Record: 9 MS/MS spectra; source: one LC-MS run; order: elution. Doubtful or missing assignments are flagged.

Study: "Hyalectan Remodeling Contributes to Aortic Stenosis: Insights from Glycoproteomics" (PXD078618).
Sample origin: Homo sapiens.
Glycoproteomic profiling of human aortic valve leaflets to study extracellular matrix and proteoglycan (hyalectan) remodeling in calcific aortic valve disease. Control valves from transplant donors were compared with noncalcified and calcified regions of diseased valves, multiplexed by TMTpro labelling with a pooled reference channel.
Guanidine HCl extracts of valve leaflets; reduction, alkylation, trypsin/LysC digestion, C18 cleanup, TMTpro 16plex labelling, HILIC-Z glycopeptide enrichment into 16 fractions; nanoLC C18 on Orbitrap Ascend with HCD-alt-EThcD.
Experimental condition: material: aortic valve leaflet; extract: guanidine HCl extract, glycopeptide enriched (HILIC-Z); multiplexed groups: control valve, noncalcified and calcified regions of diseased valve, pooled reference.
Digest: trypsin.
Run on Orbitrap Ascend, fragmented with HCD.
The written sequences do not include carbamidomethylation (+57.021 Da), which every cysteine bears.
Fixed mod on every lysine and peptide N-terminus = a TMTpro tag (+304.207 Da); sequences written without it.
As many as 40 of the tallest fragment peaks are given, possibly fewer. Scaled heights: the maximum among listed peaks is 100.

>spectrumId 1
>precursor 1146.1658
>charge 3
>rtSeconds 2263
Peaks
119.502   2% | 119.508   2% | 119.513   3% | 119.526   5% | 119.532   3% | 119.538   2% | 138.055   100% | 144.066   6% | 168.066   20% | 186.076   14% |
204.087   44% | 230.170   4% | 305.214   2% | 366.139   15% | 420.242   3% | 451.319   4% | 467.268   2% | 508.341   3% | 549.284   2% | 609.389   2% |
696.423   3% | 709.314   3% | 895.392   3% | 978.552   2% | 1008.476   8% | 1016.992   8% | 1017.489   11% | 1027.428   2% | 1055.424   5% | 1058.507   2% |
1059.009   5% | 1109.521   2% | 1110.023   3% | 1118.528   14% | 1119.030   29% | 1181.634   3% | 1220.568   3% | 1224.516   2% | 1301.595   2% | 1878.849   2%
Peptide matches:
  DECWCPANSTGK, glycosylated (about 1404 Da of glycan, composition uncertain)	probable
Matched peaks: {"HexNAc fragment oxonium": 138.055, "HexNAc fragment oxonium": 144.066, "HexNAc-2H2O oxonium": 168.066, "HexNAc-H2O oxonium": 186.076, "HexNAc oxonium": 204.087, "whole tag": 305.214, "HexHexNAc oxonium": 366.139, "b1": 420.242, "y1": 451.319, "y2": 508.341, "b2": 549.284, "y3": 609.389, "y4": 696.423, "b3": 709.314, "b4": 895.392, "y7": 978.552, "Y0^2": 1016.992, "Y0^2 isotope": 1017.489, "a5": 1027.428, "b5": 1055.424, "Y1^2": 1118.528, "Y1^2 isotope": 1119.030}

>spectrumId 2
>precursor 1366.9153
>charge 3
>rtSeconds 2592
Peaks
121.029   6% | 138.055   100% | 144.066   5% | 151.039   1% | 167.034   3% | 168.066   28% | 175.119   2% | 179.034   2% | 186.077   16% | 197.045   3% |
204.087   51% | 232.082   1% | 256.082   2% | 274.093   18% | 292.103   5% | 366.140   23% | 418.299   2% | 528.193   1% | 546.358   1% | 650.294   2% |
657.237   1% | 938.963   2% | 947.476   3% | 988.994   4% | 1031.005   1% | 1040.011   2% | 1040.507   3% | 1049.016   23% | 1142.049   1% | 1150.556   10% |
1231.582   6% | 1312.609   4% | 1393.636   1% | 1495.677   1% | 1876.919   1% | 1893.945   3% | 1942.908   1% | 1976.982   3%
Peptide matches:
  LQNNENN[+2204.7724]ISCVER	probable
Formula: C154[13C]7H265N29[15N]2O89S; Share of listed intensity explained: 89%; Bond coverage: 4 of 12
Matched peaks: {"HexNAc fragment oxonium": 138.055, "HexNAc fragment oxonium": 144.066, "HexNAc-2H2O oxonium": 168.066, "y1": 175.119, "HexNAc-H2O oxonium": 186.077, "HexNAc oxonium": 204.087, "NeuAc-H2O oxonium": 274.093, "NeuAc oxonium": 292.103, "HexHexNAc oxonium": 366.140, "b1": 418.299, "Hex2HexNAc oxonium": 528.193, "b2": 546.358, "y5": 650.294, "HexHexNAcNeuAc oxonium": 657.237, "Y0^2": 947.476, "Y1^2": 1049.016, "Y2^2": 1150.556, "Y3^2": 1231.582, "Y4^2": 1312.609, "Y5^2": 1393.636, "Y0": 1893.945}

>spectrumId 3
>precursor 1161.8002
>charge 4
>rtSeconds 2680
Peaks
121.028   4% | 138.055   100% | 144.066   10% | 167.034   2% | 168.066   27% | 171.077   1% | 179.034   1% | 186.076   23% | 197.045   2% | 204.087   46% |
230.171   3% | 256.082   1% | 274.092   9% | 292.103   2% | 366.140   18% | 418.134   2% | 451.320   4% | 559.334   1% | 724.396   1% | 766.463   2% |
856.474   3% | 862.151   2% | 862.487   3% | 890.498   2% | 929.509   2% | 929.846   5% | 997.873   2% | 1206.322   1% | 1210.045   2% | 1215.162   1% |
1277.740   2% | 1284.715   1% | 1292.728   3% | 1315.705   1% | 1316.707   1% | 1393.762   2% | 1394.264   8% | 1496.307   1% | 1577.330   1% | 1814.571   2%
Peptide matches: no confident match

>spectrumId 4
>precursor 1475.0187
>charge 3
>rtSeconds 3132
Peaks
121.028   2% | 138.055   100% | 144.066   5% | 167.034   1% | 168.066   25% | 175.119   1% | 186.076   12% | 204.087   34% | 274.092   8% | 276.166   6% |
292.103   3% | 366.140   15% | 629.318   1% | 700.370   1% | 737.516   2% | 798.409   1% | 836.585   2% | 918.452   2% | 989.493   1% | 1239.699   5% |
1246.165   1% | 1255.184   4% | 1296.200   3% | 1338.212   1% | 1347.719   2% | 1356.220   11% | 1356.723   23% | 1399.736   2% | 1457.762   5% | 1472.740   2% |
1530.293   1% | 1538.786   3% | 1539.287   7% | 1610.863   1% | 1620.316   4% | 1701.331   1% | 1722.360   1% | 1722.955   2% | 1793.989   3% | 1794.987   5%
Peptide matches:
  KVCQDCPLLAPLN[+1913.6770]DTR with an M+1 precursor	probable
Formula: C168[13C]14H303N31[15N]4O85S2; Share of listed intensity explained: 90%; Bond coverage: 8 of 15
Matched peaks: {"HexNAc fragment oxonium": 138.055, "HexNAc fragment oxonium": 144.066, "HexNAc-2H2O oxonium": 168.066, "y1": 175.119, "HexNAc-H2O oxonium": 186.076, "HexNAc oxonium": 204.087, "NeuAc-H2O oxonium": 274.092, "y2": 276.166, "NeuAc oxonium": 292.103, "HexHexNAc oxonium": 366.140, "b6^2": 700.370, "b1": 737.516, "b2": 836.585, "b5": 1239.699, "Y1^2": 1356.220, "Y1^2 isotope": 1356.723, "b6": 1399.736, "Y2^2": 1457.762, "Y3^2": 1538.786, "Y3^2 isotope": 1539.287, "b9": 1722.955, "b10": 1793.989, "b10 isotope": 1794.987}

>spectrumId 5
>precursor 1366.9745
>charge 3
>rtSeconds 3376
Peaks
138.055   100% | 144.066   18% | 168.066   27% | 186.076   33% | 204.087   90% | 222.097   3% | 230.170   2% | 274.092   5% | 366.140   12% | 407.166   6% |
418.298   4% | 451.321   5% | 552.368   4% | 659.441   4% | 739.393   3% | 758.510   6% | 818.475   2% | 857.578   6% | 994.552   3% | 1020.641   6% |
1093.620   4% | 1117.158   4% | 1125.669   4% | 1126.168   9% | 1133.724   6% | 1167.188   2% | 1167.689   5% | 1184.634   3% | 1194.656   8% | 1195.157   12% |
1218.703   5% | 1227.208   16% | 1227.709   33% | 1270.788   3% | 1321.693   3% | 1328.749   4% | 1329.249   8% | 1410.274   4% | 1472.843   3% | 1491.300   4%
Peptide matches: unidentified

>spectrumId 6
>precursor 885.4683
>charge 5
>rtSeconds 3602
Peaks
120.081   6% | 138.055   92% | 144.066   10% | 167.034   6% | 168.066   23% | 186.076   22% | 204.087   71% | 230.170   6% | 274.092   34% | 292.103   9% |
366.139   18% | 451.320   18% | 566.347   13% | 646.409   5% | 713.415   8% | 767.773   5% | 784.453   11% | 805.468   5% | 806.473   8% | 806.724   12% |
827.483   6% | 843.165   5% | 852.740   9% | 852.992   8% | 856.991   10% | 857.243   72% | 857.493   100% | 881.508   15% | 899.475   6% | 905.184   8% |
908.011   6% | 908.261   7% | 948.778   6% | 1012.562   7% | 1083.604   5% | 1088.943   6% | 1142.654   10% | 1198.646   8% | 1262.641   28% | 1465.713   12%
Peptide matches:
  LIDNNKTEKEILDAFDK plus an N-glycan near 1200 Da; its composition is open	probable
Matched peaks: {"immonium F": 120.081, "HexNAc fragment oxonium": 138.055, "HexNAc fragment oxonium": 144.066, "HexNAc-2H2O oxonium": 168.066, "HexNAc-H2O oxonium": 186.076, "HexNAc oxonium": 204.087, "HexHexNAc oxonium": 366.139, "y1": 451.320, "y2": 566.347, "b3": 646.409, "y3": 713.415, "y4": 784.453, "Y0^4": 806.473, "Y0^4 isotope": 806.724, "Y1^4": 857.243, "Y1^4 isotope": 857.493, "y5": 899.475, "Y2^4": 908.011, "Y2^4 isotope": 908.261, "y6": 1012.562, "Y1^3": 1142.654}

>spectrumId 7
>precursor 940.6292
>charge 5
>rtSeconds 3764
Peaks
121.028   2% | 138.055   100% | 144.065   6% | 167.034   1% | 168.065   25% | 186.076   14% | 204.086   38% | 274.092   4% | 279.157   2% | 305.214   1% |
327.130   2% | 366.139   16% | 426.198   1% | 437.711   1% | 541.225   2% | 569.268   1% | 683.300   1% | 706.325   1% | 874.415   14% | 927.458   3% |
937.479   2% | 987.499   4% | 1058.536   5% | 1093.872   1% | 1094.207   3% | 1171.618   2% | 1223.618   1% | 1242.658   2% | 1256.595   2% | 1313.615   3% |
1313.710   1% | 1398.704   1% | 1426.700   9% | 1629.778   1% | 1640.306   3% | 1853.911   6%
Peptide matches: no confident match

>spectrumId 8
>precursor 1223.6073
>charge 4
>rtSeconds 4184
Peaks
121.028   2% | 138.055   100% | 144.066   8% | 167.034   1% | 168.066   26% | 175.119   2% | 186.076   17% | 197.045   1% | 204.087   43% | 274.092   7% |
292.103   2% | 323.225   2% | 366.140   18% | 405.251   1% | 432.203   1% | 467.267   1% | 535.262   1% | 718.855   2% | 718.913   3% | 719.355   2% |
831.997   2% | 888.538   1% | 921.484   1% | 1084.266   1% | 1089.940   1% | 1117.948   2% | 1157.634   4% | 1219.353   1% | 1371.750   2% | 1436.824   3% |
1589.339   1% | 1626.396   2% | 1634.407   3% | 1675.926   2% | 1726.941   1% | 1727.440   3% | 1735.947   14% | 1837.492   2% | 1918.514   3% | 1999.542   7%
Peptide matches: unknown

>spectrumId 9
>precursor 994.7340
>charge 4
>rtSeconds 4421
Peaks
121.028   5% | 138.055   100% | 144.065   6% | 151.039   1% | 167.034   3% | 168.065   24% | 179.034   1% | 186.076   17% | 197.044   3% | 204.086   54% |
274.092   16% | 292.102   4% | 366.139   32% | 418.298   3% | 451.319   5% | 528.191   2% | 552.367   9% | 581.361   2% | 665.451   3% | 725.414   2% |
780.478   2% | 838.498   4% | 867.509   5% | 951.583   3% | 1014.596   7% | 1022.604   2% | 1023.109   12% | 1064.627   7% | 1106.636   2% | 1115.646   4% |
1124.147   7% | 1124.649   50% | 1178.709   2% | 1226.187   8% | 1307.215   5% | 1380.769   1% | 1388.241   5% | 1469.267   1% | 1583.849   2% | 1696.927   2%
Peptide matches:
  IYSGILNLSDITK carrying about 1931 Da of N-glycan of unsettled composition	probable
Matched peaks: {"HexNAc fragment oxonium": 138.055, "HexNAc fragment oxonium": 144.065, "HexNAc-2H2O oxonium": 168.065, "HexNAc-H2O oxonium": 186.076, "HexNAc oxonium": 204.086, "HexHexNAc oxonium": 366.139, "b1": 418.298, "y1": 451.319, "Hex2HexNAc oxonium": 528.191, "y2": 552.367, "b2": 581.361, "y3": 665.451, "b4": 725.414, "y4": 780.478, "b5": 838.498, "y5": 867.509, "b6": 951.583, "Y0^2": 1023.109, "Y1^2": 1124.649, "b8": 1178.709, "Y2^2": 1226.187, "Y3^2": 1307.215, "b10": 1380.769, "Y4^2": 1388.241, "Y5^2": 1469.267}